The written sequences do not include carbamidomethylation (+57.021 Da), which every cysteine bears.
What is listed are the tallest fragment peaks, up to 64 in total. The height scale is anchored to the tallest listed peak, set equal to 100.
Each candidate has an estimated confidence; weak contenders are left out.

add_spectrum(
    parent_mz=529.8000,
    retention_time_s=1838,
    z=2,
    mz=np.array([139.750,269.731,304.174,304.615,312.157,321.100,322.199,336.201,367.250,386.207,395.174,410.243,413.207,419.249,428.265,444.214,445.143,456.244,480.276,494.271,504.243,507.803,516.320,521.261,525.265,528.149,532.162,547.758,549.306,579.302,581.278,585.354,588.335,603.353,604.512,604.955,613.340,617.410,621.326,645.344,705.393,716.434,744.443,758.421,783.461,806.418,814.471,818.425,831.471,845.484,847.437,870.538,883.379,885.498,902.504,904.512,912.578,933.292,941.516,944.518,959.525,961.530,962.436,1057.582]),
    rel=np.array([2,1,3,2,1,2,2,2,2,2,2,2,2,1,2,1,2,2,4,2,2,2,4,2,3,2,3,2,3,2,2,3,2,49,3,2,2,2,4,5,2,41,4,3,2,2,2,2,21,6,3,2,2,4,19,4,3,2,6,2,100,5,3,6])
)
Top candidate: VGADLSLLDR
Certainty: very high
PTMs: none; Chemical formula: C45H79N13O16; Calculated monoisotopic mass: 1057.5768 Da; Precursor mass error: +8.2 ppm; Bond coverage: 6 of 9; Protein match: Nuclear factor NF-kappa-B p105 subunit (Nfkb1, P25799); Taxon: Mus musculus; Order not shown by the fragments: L7-R10
Peak labels: y(3)-NH3 386.207; y(4) 516.320; y(5) 603.353; y(6) 716.434; y(7) 831.471; y(8) 902.504; y(9)-H2O 941.516; y(9) 959.525

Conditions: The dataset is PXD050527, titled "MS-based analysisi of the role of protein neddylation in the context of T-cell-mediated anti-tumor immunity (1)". Organism of origin: Mus musculus. Experimental condition: extract: SDS-PAGE lane, in-gel tryptic digest. Proteins were subjected to digestion with trypsin. Analysis was carried out on timsTOF Pro.